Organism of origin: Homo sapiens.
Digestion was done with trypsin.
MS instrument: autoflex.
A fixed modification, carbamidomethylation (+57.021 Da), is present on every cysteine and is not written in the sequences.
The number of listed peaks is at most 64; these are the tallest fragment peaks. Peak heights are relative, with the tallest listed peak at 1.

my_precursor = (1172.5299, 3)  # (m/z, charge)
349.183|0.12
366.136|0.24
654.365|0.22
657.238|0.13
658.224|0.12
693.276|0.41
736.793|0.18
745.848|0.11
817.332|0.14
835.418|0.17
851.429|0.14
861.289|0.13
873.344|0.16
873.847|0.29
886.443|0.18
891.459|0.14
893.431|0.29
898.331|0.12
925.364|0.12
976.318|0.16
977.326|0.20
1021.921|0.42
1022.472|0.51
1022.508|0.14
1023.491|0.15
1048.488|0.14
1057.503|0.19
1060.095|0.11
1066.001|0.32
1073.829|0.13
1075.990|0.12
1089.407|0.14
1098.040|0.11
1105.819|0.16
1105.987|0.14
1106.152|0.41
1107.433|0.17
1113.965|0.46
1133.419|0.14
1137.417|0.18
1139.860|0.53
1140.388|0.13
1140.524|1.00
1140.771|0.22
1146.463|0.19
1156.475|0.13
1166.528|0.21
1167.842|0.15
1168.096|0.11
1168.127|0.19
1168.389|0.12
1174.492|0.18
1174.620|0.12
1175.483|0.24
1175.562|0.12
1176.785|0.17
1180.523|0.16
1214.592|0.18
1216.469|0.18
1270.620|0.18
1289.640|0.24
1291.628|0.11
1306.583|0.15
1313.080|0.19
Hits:
1. VTPTEEHVEGPLPSPVTNGTSPAQLN[Deamidated]GGS[Phospho]ACSSR with an M+1 precursor 0.65
Observed mass: 3514.568 Da (M+1 peak)
Fragment matches:
349.183|0.12 "y3"
366.136|0.24 "?"
654.365|0.22 "?"
657.238|0.13 "?"
658.224|0.12 "?"
693.276|0.41 "y13++"
736.793|0.18 "y14++"
745.848|0.11 "?"
817.332|0.14 "?"
835.418|0.17 "b16++"
851.429|0.14 "?"
861.289|0.13 "y8"
873.344|0.16 "?"
873.847|0.29 "?"
886.443|0.18 "?"
891.459|0.14 "?"
893.431|0.29 "b8"
898.331|0.12 "?"
925.364|0.12 "?"
976.318|0.16 "y9"
977.326|0.20 "y9 M+1"
1021.921|0.42 "?"
1022.472|0.51 "b9"
1022.508|0.14 "?"
1023.491|0.15 "?"
1048.488|0.14 "?"
1057.503|0.19 "?"
1060.095|0.11 "?"
1066.001|0.32 "?"
1073.829|0.13 "?"
1075.990|0.12 "?"
1089.407|0.14 "y10"
1098.040|0.11 "?"
1105.819|0.16 "?"
1105.987|0.14 "?"
1106.152|0.41 "?"
1107.433|0.17 "?"
1113.965|0.46 "?"
1133.419|0.14 "?"
1137.417|0.18 "?"
1139.860|0.53 "?"
1140.388|0.13 "?"
1140.524|1.00 "?"
1140.771|0.22 "?"
1146.463|0.19 "?"
1156.475|0.13 "?"
1166.528|0.21 "precursor-NH3+++"
1167.842|0.15 "?"
1168.096|0.11 "?"
1168.127|0.19 "?"
1168.389|0.12 "?"
1174.492|0.18 "?"
1174.620|0.12 "?"
1175.483|0.24 "?"
1175.562|0.12 "?"
1176.785|0.17 "?"
1180.523|0.16 "?"
1214.592|0.18 "?"
1216.469|0.18 "?"
1270.620|0.18 "?"
1289.640|0.24 "b12"
1291.628|0.11 "?"
1306.583|0.15 "?"
1313.080|0.19 "?"